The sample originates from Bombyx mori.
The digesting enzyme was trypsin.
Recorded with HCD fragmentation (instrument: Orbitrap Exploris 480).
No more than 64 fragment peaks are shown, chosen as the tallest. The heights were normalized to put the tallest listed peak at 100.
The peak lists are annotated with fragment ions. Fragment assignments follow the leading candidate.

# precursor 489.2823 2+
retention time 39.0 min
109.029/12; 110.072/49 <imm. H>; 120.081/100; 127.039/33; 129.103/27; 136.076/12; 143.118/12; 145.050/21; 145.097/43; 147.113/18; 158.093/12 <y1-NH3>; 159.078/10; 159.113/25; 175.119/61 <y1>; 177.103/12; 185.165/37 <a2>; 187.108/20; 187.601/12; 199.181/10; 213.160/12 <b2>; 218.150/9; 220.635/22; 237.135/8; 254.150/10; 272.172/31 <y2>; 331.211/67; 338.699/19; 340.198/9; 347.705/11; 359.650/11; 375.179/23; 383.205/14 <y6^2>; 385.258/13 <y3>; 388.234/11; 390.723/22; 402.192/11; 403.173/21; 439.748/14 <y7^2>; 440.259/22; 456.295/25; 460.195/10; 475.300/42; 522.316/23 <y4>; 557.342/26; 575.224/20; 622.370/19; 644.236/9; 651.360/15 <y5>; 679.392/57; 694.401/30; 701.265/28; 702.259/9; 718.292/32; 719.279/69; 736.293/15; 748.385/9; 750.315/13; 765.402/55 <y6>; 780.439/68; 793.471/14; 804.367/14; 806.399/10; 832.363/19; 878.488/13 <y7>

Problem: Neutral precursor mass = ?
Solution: Computed: 976.550 Da. Method: (m/z − 1.00728) × 2.

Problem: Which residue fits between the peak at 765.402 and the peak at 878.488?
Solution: The match is leucine or isoleucine (L/I): gap 113.086, residue mass 113.084.

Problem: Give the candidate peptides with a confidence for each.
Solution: {"VLNEHLPR": "very strong, 99%"}

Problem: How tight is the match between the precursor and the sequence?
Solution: The deviation from the calculated m/z of 489.2800 is +4.7 ppm.